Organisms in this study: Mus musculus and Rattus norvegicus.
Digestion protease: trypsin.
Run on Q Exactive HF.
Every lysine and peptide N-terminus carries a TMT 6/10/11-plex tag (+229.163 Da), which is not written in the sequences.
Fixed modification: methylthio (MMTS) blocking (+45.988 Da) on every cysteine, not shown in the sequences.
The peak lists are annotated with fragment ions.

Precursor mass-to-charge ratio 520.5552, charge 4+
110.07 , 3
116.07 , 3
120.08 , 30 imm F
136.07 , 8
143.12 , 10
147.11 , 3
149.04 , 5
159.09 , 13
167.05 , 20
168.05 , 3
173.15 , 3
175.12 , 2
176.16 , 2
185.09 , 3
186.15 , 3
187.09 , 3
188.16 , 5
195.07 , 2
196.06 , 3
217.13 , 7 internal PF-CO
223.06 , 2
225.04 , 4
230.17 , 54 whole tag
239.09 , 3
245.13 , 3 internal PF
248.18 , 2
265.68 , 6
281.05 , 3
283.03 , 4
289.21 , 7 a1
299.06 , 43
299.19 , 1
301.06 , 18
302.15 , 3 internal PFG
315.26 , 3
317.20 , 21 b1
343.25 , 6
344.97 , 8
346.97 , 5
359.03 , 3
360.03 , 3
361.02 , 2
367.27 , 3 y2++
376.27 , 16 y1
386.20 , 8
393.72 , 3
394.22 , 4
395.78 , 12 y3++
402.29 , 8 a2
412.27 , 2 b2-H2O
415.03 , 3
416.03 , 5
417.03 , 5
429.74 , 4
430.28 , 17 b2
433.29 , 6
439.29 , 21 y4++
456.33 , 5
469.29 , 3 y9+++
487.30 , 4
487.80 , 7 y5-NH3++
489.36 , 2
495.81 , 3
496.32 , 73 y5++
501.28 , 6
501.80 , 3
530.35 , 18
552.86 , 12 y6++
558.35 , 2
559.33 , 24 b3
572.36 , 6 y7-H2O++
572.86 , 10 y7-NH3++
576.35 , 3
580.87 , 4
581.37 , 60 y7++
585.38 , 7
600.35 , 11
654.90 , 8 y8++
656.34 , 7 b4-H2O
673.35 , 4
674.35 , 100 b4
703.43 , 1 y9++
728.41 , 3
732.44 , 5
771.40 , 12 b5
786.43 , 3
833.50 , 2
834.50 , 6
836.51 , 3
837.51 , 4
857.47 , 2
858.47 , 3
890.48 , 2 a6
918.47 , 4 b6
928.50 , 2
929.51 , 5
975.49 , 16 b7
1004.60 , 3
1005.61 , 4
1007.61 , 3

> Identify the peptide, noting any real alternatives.
SLEDPFGINSGKK - secure, 99%

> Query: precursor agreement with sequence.
The error is -3.0 ppm, given a calculated m/z of 520.5568.

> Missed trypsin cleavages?
Yes, 1: after K12.